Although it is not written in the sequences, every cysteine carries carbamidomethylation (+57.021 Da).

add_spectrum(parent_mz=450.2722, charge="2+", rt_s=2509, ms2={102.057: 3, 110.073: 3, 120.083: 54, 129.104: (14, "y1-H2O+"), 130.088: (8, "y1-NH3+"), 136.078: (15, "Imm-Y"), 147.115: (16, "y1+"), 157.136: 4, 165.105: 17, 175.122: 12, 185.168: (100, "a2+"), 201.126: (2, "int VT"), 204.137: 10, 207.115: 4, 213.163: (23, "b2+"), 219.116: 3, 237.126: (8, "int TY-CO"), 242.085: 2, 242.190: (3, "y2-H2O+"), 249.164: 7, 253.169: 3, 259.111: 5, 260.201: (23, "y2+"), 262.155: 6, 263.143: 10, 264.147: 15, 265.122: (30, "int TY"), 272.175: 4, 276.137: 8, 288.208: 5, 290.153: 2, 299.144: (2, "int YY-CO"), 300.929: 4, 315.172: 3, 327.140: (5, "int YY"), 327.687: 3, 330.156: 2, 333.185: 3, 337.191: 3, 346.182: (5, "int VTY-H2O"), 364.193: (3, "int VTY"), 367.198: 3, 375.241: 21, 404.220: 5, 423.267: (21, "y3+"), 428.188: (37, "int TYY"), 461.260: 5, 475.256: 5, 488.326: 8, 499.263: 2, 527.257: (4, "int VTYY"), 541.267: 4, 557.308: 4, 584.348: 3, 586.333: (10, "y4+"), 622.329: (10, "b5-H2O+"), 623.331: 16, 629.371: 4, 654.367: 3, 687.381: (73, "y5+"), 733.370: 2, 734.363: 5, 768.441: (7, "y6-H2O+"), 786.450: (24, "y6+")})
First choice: IVTYYIK
Match confidence: 0.99
Calculated monoisotopic mass: 898.5164 Da | Error: +14.9 ppm | Share of listed intensity explained: 61% | Observed mass: 898.530 Da | Order not fixed by the main ion series: none

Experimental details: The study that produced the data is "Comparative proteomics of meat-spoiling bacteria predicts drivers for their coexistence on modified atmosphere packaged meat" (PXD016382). The sample: material: bacterial cells; medium: meat simulation medium; time: exponential growth phase. Proteins were digested with trypsin. The measurements used Q Exactive HF-X as the mass spectrometer and HCD for fragmentation.